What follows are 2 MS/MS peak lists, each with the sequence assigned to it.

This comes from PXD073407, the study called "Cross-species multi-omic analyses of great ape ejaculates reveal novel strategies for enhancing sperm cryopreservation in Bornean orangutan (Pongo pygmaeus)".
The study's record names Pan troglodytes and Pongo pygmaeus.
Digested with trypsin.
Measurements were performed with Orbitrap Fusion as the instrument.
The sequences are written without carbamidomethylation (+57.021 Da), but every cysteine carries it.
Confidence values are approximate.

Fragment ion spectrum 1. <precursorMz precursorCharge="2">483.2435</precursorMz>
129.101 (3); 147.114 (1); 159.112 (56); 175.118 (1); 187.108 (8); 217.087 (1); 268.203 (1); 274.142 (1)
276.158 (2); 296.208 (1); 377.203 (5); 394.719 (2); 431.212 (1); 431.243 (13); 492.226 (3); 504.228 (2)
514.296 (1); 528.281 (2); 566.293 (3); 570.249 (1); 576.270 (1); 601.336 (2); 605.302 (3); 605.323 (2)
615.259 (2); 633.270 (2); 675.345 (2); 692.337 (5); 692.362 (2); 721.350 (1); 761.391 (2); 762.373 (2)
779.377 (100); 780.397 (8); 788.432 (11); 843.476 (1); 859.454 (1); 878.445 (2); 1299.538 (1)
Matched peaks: 147.114: y1, 276.158: y2, 377.203: y3, 492.226: y4, 605.323: y5, 692.337: y6, 779.377: y7, 878.445: y8, 187.108: b2, 274.142: b3, 129.101: y1-H2O, 431.212: y8-NH3²⁺, 159.112: a2
What it could be:
1. SVSSLDTEK - 0.99
Chemical formula: C39H68N10O18; Calculated mass: 964.4713 Da; Intensity explained: 73%; Bond coverage: 8 of 8; Measured neutral mass: 964.472 Da; Residues the ladder does not order: none

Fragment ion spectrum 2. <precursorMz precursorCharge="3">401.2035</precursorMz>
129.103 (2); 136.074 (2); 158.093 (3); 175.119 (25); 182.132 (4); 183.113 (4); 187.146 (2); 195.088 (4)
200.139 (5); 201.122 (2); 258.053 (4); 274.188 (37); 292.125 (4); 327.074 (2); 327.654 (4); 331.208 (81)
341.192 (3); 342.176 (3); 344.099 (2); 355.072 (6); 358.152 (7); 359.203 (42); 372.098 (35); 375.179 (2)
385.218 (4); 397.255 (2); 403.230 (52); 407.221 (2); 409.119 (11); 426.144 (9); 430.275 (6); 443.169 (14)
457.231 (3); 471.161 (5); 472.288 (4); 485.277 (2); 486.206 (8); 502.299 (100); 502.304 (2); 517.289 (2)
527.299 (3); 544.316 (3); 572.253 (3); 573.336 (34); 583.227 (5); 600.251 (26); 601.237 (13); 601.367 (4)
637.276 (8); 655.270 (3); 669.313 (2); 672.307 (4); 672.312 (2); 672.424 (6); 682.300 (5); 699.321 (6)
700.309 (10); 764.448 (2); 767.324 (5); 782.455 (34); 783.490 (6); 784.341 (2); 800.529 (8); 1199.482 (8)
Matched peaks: 175.119: y1, 274.188: y2, 403.230: y3, 502.299: y4, 601.367: y5, 195.088: b2, 358.152: b3, 486.206: b4, 601.237: b5, 700.309: b6, 158.093: y1-NH3, 385.218: y3-H2O, 485.277: y4-NH3, 583.227: b5-H2O, 682.300: b6-H2O, 672.312: a6, 136.074: Y immonium
What it could be:
1. GHYQN[+0.9840]VVEVR - 0.95
Chemical formula: C52H80N16O17; Calculated mass: 1200.5887 Da; Intensity explained: 40%; Bond coverage: 8 of 9; Measured neutral mass: 1200.589 Da; Residues the ladder does not order: G1-H2